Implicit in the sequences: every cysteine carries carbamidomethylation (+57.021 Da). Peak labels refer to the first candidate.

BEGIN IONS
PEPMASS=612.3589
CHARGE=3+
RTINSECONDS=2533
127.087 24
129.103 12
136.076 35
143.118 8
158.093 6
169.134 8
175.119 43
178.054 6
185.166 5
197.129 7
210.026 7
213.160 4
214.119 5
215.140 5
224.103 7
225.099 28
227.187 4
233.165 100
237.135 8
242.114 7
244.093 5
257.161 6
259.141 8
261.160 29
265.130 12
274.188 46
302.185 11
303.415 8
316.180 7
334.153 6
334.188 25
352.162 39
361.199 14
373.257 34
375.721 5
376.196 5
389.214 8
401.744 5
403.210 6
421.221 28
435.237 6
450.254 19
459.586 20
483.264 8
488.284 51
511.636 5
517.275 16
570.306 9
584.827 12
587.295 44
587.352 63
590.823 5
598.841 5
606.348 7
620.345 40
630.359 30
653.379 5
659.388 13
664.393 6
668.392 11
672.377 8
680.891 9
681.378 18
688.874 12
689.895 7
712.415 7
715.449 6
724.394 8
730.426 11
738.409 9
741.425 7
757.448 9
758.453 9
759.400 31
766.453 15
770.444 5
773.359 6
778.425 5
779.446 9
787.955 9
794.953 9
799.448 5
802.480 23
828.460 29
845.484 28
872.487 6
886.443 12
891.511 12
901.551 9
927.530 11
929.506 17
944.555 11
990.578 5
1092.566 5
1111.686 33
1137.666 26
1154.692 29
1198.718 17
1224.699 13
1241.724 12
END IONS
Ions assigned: y1-NH3 (158.093), internal-PV-CO (169.134), y1 (175.119), internal-IV-CO (185.166), internal-PV (197.129), internal-IV (213.160), internal-HS (225.099), a2 (233.165), internal-VH (237.135), y2-NH3 (257.161), internal-SK[Carbamyl] (259.141), b2 (261.160), y2 (274.188), internal-PVH (334.188), y3 (373.257), internal-PVHS (421.221), internal-HSPI (435.237), y4 (488.284), y5 (587.352), parent-H2O+++ (606.348), a6 (653.379), y12-H2O++ (680.891), b6 (681.378), y12++ (689.895), y13-H2O++ (730.426), y6-NH3 (741.425), y6 (758.453), b7 (778.425), y14-NH3++ (779.446), y14++ (787.955), y7-NH3 (828.460), y7 (845.484), b8 (891.511), y8-NH3 (927.530), y8 (944.555), b9 (990.578), y10-NH3 (1137.666), y10 (1154.692), y11-NH3 (1224.699), y11 (1241.724)
Candidate peptides:
#1 IFPVHSPIVSK[Carbamyl]VDVVR [90%]
Modifications: carbamylation on K11
Elemental formula: C85H139N23O22
Precursor error: +4.6 ppm
Share of listed intensity explained: 51%
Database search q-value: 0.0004
Protein match: Large ribosomal subunit protein bL19 (rplS, A0A0S4KV06)
Location: 72-87
Taxon: Candidatus Nitrospira
Neutral mass: 1834.055 Da
Stretches of unproven order: I1-F2, P3-V4

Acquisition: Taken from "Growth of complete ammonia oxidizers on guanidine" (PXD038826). Species of origin: Candidatus Nitrospira inopinata. Digestion was done with trypsin. These are HCD spectra acquired on Q Exactive HF.